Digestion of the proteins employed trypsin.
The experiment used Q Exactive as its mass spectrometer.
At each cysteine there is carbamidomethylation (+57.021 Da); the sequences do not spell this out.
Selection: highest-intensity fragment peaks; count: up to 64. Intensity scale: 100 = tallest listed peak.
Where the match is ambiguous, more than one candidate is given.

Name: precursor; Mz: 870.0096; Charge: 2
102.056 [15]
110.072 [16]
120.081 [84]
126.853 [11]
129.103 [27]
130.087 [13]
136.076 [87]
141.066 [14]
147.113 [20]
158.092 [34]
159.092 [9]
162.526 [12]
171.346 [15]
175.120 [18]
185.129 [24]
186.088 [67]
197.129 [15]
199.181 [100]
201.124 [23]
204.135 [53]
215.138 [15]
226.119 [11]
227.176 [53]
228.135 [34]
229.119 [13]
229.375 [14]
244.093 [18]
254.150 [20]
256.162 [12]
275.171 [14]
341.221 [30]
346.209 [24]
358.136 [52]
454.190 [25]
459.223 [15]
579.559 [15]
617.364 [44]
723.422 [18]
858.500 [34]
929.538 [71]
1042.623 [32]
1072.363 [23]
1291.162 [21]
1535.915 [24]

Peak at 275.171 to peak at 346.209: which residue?
The interval measures 71.038 and matches alanine (A), residue mass 71.037.

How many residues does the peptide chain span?
It has 18 residues.

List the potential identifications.
LLNAGDILALQGTLAAGK
Certainty: firm, 99%

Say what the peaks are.
  129.103 y1-H2O
  130.087 y1-NH3
  147.113 y1
  199.181 a2
  204.135 y2
  227.176 b2
  244.093 AGD internal
  275.171 y3
  341.221 b3
  346.209 y4
  358.136 NAGD internal
  617.364 y7
  858.500 y9
  929.538 y10
  1042.623 y11

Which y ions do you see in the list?
y1, y2, y3, y4, y7, y9, y10 and y11.

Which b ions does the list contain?
b2 and b3.

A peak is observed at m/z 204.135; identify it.
The peak at m/z 204.135 comes from y2, that is, the last 2 residues (GK), charge 1+.